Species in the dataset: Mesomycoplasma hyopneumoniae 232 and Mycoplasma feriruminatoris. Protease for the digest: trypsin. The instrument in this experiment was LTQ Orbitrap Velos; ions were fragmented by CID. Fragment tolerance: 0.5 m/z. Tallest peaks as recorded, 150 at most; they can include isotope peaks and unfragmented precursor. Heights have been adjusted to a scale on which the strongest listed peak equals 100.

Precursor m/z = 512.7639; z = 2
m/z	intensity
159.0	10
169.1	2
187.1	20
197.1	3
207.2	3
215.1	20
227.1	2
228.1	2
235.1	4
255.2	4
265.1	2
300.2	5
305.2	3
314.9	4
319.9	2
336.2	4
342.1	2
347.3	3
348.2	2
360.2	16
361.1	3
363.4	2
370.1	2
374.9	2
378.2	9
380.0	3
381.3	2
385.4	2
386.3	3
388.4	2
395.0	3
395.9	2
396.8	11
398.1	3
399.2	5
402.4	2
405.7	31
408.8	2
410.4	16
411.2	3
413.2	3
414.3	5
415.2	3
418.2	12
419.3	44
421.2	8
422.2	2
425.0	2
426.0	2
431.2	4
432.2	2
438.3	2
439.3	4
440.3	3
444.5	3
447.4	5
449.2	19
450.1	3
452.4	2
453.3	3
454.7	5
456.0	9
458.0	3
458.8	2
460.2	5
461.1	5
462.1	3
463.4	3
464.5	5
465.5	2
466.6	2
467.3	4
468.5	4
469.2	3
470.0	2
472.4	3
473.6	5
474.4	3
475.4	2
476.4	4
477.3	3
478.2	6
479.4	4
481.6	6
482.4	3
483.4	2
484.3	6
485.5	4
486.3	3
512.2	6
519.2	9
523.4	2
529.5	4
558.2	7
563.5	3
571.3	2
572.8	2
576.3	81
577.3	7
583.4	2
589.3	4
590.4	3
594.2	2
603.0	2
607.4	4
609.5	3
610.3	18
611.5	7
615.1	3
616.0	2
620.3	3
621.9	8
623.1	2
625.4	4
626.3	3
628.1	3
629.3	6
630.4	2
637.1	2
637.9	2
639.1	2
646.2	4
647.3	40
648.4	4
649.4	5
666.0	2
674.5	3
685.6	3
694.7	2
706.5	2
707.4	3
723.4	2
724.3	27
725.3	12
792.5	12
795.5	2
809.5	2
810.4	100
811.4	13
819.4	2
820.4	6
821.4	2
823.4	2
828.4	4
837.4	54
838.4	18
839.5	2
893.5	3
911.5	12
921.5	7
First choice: ITYAGTGWR - 0.99
PTMs: none; Monoisotopic mass: 1023.5138 Da; Share of listed intensity explained: 43%; Bonds covered: 6 of 8; From protein: Uncharacterized protein (mhp024, Q602C6); Residues: 201-209; Protein's organism: Mesomycoplasma hyopneumoniae; Measured neutral mass: 1023.513 Da
Labelled peaks: 159.0: immonium W, 187.1: a2, 197.1: b2-H2O, 215.1: b2, 360.2: b3-H2O, 378.2: b3, 396.8: y7-H2O(2+), 405.7: y7(2+), 418.2: y3, 431.2: b4-H2O, 449.2: b4, 450.1: b4 iso1, 519.2: y4, 558.2: y5-H2O, 576.3: y5, 577.3: y5 iso1, 607.4: b6, 629.3: y6-H2O, 647.3: y6, 648.4: y6 iso1, 810.4: y7, 811.4: y7 iso1, 893.5: y8-H2O, 911.5: y8